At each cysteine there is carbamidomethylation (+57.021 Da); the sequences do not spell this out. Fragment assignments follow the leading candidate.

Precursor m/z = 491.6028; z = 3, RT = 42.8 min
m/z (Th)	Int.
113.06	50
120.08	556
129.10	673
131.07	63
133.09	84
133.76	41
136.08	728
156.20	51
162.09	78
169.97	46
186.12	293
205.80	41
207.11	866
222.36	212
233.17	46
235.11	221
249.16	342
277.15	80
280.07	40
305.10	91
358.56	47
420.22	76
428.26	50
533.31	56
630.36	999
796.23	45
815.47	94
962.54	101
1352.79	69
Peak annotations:
- imm F, 120.08
- imm Y, 136.08
- internal-GK, 186.12
- a2, 207.11
- b2, 235.11
- internal-YL-CO, 249.16
- internal-YL, 277.15
- y4, 420.22
- y5, 533.31
- y6, 630.36
- y8, 815.47
- y9, 962.54
Putative peptide: SFYLFGKPISASR
Probability: 0.99
Modifications: none
Theoretical neutral mass: 1471.7823 Da
Mass error: +2.9 ppm
Intensity explained: 72%
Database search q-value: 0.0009
From protein: Pentafunctional AROM polypeptide (SMACR_02366, A0A8S8ZL03)
Neutral mass: 1471.787 Da
Residues whose order the peaks leave open: S1-F2, Y3-L4, G6-K7, S10-R13

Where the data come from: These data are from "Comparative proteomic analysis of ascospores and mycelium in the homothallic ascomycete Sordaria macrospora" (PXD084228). Sample species: Sordaria macrospora. Recorded for this sample: genotype: wild type; medium: SWG medium. Digestion enzyme: trypsin. Fragmentation: HCD; instrument: Q Exactive HF.